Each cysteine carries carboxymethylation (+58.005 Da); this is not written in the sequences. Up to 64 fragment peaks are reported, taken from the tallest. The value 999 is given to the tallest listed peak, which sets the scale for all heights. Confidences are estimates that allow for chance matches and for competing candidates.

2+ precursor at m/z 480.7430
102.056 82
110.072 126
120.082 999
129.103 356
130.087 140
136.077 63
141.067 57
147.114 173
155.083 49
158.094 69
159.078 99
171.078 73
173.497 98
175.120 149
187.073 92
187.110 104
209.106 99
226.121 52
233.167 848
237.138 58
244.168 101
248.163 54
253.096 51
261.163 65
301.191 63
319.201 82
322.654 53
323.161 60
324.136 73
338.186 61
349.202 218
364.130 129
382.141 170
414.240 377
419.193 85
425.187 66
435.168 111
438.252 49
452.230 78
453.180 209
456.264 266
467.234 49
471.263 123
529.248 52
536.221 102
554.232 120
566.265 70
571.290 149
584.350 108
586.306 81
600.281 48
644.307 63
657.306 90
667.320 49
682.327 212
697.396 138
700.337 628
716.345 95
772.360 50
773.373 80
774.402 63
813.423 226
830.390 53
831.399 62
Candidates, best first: {"FIEDHATK": "99%"}
Modifications: none; Elemental formula: C43H65N11O14; Monoisotopic mass: 959.4712 Da; Precursor error: +0.2 ppm; Explained intensity: 59%; Cleavages seen: 7 of 7; Order not shown by the fragments: none
Fragment assignments:
y(1) 147.11
y(2) 248.16
y(3) 319.20
y(4) 456.26
y(5) 571.29
y(6) 700.34
y(7) 813.42
b(2) 261.16
y(1)-H2O 129.10
y(1)-NH3 130.09
y(3)-H2O 301.19
y(4)-H2O 438.25
y(6)-H2O 682.33
a(2) 233.17
internal HA 209.11
internal DH 253.10
internal DHA 324.14
internal EDH-H2O 364.13
internal EDH 382.14
internal EDHA 453.18
Imm-E 102.06
Imm-H 110.07
Imm-F 120.08

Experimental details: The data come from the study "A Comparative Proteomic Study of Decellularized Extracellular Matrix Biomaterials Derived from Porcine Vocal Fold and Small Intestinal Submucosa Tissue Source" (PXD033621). Derived from Sus scrofa. Recorded for this sample: material: small intestinal submucosa; treatment: decellularized (commercial). Peptides were generated by digestion with trypsin. Note that the instrument was Orbitrap Fusion.